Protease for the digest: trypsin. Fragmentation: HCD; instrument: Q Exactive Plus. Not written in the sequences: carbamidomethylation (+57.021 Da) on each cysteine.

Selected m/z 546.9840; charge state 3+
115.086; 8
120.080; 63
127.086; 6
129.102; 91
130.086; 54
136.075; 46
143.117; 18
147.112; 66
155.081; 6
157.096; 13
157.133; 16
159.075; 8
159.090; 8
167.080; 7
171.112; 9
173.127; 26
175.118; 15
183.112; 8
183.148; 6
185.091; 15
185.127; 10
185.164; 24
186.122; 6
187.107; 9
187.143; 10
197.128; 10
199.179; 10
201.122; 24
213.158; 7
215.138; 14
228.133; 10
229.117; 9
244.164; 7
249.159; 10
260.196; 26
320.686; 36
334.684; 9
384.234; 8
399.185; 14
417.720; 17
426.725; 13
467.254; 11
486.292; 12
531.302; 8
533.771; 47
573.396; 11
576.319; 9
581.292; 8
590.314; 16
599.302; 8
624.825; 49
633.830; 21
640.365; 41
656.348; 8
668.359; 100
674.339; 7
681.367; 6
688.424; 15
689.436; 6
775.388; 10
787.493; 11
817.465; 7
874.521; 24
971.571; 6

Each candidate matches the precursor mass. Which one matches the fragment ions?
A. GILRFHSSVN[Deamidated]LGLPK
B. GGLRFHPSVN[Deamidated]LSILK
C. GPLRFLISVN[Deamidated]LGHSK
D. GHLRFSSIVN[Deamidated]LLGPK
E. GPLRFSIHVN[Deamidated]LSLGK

B, sequence GGLRFHPSVN[Deamidated]LSILK. Matches (b and y ions) = 3 for A, 18 for B, 3 for C, 2 for D and 2 for E.

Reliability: 0.99
Identified fragments: 120.080 = immonium F, 129.102 = y1-H2O, 130.086 = y1-NH3, 143.117 = int GL-CO, 147.112 = y1, 157.096 = int PS-CO, 167.080 = int PS-H2O, 171.112 = int GL, 173.127 = int LS-CO, 183.112 = int LS-H2O, 185.091 = int PS, 187.107 = int SV, 187.143 = y3 2+, 201.122 = int LS, 228.133 = b3, 229.117 = int N[Deamidated]L, 260.196 = y2, 334.684 = b6 2+, 384.234 = b4, 399.185 = int PSVN[Deamidated], 417.720 = b8-H2O 2+, 426.725 = b8 2+, 467.254 = b9-H2O 2+, 486.292 = y9 2+, 531.302 = b5, 533.771 = b10 2+, 573.396 = y5, 590.314 = b11 2+, 599.302 = int PSVN[Deamidated]LS, 624.825 = b12-H2O 2+, 633.830 = b12 2+, 640.365 = a6, 668.359 = b6, 681.367 = b13-H2O 2+, 688.424 = y6, 787.493 = y7, 874.521 = y8, 971.571 = y9